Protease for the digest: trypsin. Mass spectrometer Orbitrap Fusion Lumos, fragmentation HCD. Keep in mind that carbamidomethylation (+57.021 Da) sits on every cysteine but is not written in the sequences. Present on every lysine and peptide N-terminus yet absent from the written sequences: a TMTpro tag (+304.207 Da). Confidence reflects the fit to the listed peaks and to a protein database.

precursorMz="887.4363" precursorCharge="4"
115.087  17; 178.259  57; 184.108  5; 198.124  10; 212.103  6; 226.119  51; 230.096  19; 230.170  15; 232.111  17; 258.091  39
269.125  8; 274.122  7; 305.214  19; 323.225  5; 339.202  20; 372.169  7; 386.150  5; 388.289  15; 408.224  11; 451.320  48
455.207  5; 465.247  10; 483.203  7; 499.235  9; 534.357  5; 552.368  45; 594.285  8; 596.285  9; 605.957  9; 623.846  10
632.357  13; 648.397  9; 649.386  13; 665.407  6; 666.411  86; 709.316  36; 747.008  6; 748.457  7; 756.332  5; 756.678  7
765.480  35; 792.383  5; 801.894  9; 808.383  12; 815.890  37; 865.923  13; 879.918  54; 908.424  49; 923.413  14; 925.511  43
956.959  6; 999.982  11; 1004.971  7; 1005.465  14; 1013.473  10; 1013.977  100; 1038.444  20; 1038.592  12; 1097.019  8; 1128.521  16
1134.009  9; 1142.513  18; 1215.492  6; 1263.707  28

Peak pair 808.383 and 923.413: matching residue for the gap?
The difference is 115.030, which corresponds to aspartate (D), residue mass 115.027.

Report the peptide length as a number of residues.
Residues: 22.

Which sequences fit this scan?
CEDVDDCKQGPNPCPQLCVNTK [near certain]

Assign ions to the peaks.
184.108 internal-PN-CO, 198.124 internal-PQ-CO, 212.103 internal-PN, 226.119 internal-PQ, 230.096 internal-PC-CO, 258.091 internal-PC, 269.125 internal-GPN, 274.122 internal-LC, 305.214 intact tag, 339.202 internal-PQL, 386.150 internal-CPQ, 451.320 y1, 465.247 b1, 483.203 internal-PCPQ, 499.235 internal-CPQL, 534.357 y2-H2O, 552.368 y2, 594.285 b2, 596.285 internal-PCPQL, 623.846 y8-NH3^2, 632.357 y8^2, 648.397 y3-H2O, 649.386 y3-NH3, 666.411 y3, 709.316 b3, 748.457 y4-NH3, 765.480 y4, 808.383 b4, 815.890 b8^2, 879.918 b9^2, 908.424 b10^2, 923.413 b5, 925.511 y5, 956.959 b11^2, 1004.971 b12-H2O^2, 1005.465 b12-NH3^2, 1013.977 b12^2, 1038.444 b6, 1038.592 y6, 1134.009 b14-NH3^2, 1142.513 b14^2, 1263.707 y8

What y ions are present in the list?
y1, y2, y3, y4, y5, y6 and y8.

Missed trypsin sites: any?
1: after K8.

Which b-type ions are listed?
b1, b2, b3, b4, b5, b6, b8, b9, b10, b11, b12 and b14.